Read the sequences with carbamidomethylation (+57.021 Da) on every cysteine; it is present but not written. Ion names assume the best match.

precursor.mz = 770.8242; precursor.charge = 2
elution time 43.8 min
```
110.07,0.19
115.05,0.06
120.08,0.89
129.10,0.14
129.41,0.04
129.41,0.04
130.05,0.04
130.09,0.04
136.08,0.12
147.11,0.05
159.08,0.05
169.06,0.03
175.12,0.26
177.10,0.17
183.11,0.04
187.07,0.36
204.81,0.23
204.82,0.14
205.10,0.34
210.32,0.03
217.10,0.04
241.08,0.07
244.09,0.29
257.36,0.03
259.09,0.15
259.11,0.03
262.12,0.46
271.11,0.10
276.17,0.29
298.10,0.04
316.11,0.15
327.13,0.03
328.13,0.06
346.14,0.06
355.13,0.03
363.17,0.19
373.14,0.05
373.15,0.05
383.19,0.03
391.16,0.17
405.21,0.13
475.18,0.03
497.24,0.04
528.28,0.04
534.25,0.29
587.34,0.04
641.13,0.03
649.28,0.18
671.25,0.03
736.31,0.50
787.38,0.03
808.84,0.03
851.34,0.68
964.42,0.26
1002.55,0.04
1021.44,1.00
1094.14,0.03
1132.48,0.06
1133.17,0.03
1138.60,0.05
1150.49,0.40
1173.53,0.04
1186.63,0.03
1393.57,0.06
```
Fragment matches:
| m/z | ion |
|---|---|
| 115.05 | GG internal |
| 120.08 | imm(F) |
| 159.08 | GE-CO internal |
| 169.06 | GE-H2O internal |
| 175.12 | y1 |
| 177.10 | a2 |
| 187.07 | GE internal |
| 205.10 | b2 |
| 241.08 | EE-H2O internal |
| 244.09 | GGE internal |
| 259.09 | EE internal |
| 262.12 | b3 |
| 276.17 | y2 |
| 298.10 | GEE-H2O internal |
| 316.11 | GEE internal |
| 363.17 | a4 |
| 373.14 | GGEE internal |
| 373.15 | b4-H2O |
| 391.16 | b4 |
| 405.21 | y3 |
| 534.25 | y4 |
| 649.28 | y5 |
| 736.31 | y6 |
| 851.34 | y7 |
| 964.42 | y8 |
| 1021.44 | y9 |
| 1132.48 | y10-H2O |
| 1150.49 | y10 |
| 1393.57 | y13 |
Top candidate: FGGEEGLDSDEETR
Reliability: high
Not ruled out: none found
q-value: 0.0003 | Neutral mass: 1539.634 Da | Order not fixed by the main ion series: none

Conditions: The proteins had been digested by trypsin. Instrument for these spectra: Q Exactive.